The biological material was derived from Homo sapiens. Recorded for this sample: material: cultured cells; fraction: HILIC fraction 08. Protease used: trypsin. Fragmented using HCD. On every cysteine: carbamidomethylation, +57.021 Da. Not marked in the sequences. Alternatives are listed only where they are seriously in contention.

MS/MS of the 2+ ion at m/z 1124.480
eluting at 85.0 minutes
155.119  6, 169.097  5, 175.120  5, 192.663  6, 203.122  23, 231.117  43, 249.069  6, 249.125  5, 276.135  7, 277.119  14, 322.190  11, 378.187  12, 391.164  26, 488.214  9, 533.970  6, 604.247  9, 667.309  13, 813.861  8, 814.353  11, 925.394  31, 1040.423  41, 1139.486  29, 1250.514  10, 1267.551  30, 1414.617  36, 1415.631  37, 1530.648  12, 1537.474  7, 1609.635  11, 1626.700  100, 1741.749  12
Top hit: VMFEN(+0.98)PDFQVDEESEEFR - 95%
Calculated monoisotopic mass: 2246.9314 Da | Protein's organism: Homo sapiens | Precursor neutral mass: 2246.945 Da | Order not shown by the fragments: V1-M2, E4-N5, P6-D7, S14-E16
Fragment assignments:
* 1626.700 = y13
* 231.117 = b2
* 1040.423 = y8
* 1415.631 = y11+i
* 1414.617 = y11
* 925.394 = y7
* 1267.551 = y10
* 1139.486 = y9
* 391.164 = DFQ internal
* 203.122 = a2
* 277.119 = FE internal
* 667.309 = y5
* 378.187 = b3
* 322.190 = y2
* 1250.514 = y10-NH3
* 604.247 = b5-H2O
* 488.214 = PDFQ internal
* 813.861 = y13^2
* 276.135 = FQ internal
* 249.125 = FE-CO internal
* 175.120 = y1